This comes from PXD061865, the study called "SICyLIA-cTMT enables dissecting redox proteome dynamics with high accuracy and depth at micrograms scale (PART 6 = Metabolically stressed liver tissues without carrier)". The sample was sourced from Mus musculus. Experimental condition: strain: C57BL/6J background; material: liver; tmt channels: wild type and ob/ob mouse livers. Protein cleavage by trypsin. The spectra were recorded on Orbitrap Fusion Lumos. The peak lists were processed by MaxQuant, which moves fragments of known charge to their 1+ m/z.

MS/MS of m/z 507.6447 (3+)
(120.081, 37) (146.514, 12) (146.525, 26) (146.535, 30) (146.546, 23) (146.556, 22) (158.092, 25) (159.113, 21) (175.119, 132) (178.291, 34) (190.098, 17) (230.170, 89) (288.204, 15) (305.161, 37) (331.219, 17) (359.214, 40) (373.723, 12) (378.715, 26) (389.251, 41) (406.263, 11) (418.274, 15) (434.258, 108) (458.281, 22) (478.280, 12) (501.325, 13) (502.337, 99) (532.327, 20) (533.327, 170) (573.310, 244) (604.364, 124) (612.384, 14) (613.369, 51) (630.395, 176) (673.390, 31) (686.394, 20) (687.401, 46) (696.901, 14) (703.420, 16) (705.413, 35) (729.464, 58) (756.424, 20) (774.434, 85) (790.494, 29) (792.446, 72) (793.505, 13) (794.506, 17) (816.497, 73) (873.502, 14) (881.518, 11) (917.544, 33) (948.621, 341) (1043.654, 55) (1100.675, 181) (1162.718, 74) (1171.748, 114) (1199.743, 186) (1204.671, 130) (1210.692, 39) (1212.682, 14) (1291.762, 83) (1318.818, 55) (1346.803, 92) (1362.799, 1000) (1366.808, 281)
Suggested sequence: (tmt)-EVDIK(tmt)GVFR (99%)
Calculated mass: 1519.9128 Da; Mass error: -0.4 ppm; Share of listed intensity explained: 36%; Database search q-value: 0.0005; Protein: Sorbitol dehydrogenase (Sord, Q64442); Position in protein: 291-299; Neutral mass: 1519.912 Da; Stretches of unproven order: none
Assignments: 175.12 [y1], 478.28 [y4], 418.27 [y5^2], 948.62 [y6], 532.33 [y7^2], 1162.72 [y8], 359.21 [b1], 458.28 [b2], 573.31 [b3], 686.39 [b4], 1043.65 [b5], 1100.68 [b6], 1199.74 [b7], 1346.80 [b8], 158.09 [y1-NH3], 305.16 [y2-NH3], 331.22 [a1], 1171.75 [a7], 1318.82 [a8], 120.08 [Imm-F], 230.17 [whole tag]